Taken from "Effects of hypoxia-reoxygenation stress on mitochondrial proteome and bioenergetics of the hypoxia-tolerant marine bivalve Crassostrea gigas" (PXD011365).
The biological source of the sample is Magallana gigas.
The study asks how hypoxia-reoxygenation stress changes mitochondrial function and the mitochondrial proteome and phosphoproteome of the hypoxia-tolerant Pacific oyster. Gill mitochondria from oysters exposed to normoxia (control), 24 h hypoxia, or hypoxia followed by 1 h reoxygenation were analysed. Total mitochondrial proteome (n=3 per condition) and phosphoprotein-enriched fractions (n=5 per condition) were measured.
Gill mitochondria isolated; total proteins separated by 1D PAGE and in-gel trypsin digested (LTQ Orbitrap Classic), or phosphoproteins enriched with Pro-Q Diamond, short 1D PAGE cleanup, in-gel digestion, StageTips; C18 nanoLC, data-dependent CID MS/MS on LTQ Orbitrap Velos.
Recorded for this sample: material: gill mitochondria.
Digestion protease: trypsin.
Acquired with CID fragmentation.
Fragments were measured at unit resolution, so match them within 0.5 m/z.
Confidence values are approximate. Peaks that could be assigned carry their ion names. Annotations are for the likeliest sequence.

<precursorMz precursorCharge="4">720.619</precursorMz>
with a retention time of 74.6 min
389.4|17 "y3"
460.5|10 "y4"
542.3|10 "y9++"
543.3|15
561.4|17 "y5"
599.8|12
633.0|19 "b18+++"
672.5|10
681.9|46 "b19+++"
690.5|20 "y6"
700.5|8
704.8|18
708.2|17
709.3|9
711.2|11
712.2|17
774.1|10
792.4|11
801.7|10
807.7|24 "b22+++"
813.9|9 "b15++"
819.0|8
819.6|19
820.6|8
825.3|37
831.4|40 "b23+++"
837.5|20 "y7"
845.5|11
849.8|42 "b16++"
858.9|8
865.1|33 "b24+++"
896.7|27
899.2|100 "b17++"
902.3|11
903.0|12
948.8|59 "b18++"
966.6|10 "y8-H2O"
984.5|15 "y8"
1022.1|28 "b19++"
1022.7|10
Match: SRVEANADDQIAKDLAVVM(ox)FETATLR
Posterior probability: 99%
Monoisotopic mass: 2878.4495 Da
Share of listed intensity explained: 64%
Bond coverage: 10 of 25
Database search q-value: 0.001
Neutral mass: 2878.447 Da
Order taken from the database: S1-L15, L25-R26